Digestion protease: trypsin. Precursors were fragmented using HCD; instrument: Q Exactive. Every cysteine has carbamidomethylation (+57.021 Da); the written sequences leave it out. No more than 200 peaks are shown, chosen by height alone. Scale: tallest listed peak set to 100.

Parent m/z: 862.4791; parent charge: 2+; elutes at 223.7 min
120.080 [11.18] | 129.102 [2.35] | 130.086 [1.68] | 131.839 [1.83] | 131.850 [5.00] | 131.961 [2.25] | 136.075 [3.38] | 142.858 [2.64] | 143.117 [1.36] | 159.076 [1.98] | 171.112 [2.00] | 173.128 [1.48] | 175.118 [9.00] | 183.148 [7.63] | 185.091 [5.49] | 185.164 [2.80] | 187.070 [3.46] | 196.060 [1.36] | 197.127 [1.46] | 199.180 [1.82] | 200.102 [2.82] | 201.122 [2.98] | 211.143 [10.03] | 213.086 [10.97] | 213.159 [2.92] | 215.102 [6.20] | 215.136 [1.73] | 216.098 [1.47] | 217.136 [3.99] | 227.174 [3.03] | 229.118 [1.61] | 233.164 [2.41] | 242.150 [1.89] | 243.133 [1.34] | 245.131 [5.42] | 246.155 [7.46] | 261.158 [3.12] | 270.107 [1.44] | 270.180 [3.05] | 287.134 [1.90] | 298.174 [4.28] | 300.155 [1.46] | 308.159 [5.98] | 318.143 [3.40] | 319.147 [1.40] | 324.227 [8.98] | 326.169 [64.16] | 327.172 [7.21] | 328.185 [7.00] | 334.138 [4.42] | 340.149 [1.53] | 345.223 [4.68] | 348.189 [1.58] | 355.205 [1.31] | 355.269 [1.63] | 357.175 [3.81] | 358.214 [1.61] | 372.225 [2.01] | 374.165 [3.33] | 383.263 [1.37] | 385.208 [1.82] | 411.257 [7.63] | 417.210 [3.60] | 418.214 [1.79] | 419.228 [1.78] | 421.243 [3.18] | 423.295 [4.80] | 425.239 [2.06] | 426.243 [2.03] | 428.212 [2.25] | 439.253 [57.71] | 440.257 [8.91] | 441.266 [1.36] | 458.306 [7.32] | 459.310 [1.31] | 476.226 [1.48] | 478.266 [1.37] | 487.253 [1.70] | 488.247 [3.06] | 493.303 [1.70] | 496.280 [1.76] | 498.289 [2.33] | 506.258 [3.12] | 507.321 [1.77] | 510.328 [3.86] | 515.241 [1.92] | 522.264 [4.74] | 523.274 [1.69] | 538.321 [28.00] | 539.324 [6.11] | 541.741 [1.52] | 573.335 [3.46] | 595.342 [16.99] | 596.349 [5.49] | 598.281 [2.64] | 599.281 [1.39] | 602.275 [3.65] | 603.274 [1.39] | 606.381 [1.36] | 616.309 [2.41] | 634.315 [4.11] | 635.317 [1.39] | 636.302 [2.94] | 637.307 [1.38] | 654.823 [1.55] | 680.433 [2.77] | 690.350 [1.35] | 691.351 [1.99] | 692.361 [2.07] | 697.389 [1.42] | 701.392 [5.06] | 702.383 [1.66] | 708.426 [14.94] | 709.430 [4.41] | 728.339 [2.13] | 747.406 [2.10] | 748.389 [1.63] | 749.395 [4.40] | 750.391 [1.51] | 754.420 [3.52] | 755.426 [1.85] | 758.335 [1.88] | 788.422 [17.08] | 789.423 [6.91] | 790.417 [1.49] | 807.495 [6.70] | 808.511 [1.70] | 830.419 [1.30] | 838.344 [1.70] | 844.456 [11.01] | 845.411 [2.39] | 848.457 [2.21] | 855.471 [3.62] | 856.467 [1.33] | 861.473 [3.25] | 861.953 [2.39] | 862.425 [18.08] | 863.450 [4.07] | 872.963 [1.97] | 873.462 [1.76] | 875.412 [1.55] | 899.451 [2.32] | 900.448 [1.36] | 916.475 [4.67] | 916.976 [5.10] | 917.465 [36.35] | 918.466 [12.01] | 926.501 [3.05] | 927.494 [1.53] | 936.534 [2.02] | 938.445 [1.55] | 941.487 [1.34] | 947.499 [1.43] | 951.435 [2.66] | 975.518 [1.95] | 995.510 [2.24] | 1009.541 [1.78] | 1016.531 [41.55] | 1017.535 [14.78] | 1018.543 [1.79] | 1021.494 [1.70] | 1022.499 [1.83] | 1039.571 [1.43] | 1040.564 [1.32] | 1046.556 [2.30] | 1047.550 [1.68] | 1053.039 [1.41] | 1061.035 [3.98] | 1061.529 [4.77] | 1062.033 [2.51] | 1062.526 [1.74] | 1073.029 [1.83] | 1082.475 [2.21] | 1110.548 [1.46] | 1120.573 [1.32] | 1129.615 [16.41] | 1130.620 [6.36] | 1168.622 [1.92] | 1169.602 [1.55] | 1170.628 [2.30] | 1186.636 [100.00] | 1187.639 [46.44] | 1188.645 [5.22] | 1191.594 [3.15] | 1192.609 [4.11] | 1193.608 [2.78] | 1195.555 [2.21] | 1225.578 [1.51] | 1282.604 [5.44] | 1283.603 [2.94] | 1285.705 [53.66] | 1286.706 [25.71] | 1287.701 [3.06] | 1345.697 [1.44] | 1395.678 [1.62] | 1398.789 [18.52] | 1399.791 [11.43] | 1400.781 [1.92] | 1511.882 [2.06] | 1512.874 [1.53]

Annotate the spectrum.
y11: 1186.636
b3: 326.169
b4: 439.253
y12: 1285.705
y11 isotope: 1187.639
y9: 1016.531
y8: 917.465
b5: 538.321
y12 isotope: 1286.706
y13: 1398.789
y7: 788.422
b6: 595.342
y10: 1129.615
b7: 708.426
y9 isotope: 1017.535
y8 isotope: 918.466
y13 isotope: 1399.791
b2: 213.086
internal PI: 211.143
y1: 175.118
internal PIL: 324.227
b4 isotope: 440.257
internal PI-CO: 183.148
a4: 411.257
y2: 246.155
y4: 458.306
b3 isotope: 327.172
internal DLV: 328.185
y7 isotope: 789.423
b8: 807.495
y10 isotope: 1130.620
b5 isotope: 539.324
b3-H2O: 308.159
a2: 185.091
b6 isotope: 596.349
y11 2nd isotope: 1188.645
y6: 701.392
internal PILV: 423.295
y3: 345.223
b7 isotope: 709.430
a3: 298.174
a5: 510.328
internal QDL: 357.175
y5: 573.335
b4-H2O: 421.243
y12 2nd isotope: 1287.701
internal LVG: 270.180
internal IL: 227.174
internal VE-CO: 201.122
internal LV: 213.159
internal LV-CO: 185.164
a7: 680.433
y8-H2O: 899.451
y14: 1511.882
b9: 936.534
internal GI: 171.112
y11-H2O: 1168.622
internal IL-CO: 199.180
y9 2nd isotope: 1018.543
internal VE: 229.118
y11-NH3: 1169.602
y14 isotope: 1512.874
internal SQ: 216.098
internal ILVG: 383.263
internal GI-CO: 143.117
y8-H2O isotope: 900.448
y4 isotope: 459.310

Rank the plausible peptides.
DPILVGIVESQDLVAR (99%)

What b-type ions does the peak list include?
b2, b3, b4, b5, b6, b7, b8 and b9.

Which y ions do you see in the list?
y1, y2, y3, y4, y5, y6, y7, y8, y9, y10, y11, y12, y13 and y14.

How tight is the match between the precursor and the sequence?
Using the theoretical m/z of 862.4831, one obtains an error of -4.6 ppm.